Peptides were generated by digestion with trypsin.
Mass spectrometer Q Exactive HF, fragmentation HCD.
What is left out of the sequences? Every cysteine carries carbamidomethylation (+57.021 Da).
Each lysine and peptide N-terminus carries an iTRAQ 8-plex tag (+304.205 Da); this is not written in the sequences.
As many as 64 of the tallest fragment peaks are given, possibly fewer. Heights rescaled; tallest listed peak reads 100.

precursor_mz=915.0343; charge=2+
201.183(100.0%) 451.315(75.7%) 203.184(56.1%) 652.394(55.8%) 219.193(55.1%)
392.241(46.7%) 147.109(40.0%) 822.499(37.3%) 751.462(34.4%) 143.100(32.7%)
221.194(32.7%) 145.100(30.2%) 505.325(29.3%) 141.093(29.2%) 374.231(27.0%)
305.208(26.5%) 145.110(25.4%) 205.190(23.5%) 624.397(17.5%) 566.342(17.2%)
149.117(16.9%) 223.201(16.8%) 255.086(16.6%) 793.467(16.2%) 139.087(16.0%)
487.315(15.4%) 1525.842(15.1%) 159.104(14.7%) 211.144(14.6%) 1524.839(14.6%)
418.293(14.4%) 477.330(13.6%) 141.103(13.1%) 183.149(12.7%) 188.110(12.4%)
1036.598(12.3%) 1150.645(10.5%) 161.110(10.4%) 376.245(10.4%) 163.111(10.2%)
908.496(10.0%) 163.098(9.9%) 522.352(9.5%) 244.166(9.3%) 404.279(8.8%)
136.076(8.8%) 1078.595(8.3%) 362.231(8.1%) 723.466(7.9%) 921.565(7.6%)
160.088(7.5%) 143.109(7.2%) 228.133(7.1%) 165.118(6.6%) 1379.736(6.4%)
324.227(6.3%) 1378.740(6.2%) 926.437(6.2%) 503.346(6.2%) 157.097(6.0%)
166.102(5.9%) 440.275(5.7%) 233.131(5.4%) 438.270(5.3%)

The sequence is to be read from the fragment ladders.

A neutral mass of 1828.054 Da follows from the precursor at m/z 915.0343 with charge 2+.

With water plus a proton (19.018) as the starting point, the y ladder from the C-terminus reads:
y1 451.315: +432.297 = K(+304.21)
y2 566.342: +115.027 = D
y4 793.467: +227.125 = possibly A + R, or L/I + N, or Q + V
y5 908.496: +115.029 = D
y7 1078.595: +170.099 = possibly A + V, or G + L/I
Last y -> MH+ (whole peptide): 750.47 = a gap of unknown composition

b series, reading in from the N-terminus, initial value a proton (1.007):
b1 392.241: +391.234 = S with the terminal +304.21
b2 505.325: +113.084 = L/I
b3 652.394: +147.069 = F
b4 751.462: +99.068 = V
b5 822.499: +71.037 = A
b6 921.565: +99.066 = V
b7 1036.598: +115.033 = D
b8 1150.645: +114.047 = N
b10 1378.740: +228.095 = possibly D + L/I, or E + V, or M + P, or N + N
From the final b ion to the full peptide (MH+, water subtracted): 432.31 = K(+304.21)

Given the precursor mass, the b ion at 1150.645 and the y ion at 566.342 break bonds that are 113.08 apart: L/I

Peptide match SLFVAVDNIDK; calc. mass 1828.056 Da. The steps do not tell L from I, so the letters chosen there are not shown by the ladders.

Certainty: high
Annotation: 451.32: y1, 652.39: b3, 392.24: b1, 822.50: b5, 751.46: b4, 505.33: b2, 305.21: cleaved tag, 624.40: a3, 566.34: y2, 793.47: y4, 487.32: b2-H2O, 477.33: a2, 1036.60: b7, 1150.65: b8, 908.50: y5, 1078.60: y7, 723.47: a4, 921.57: b6, 1379.74: b10 M+1, 1378.74: b10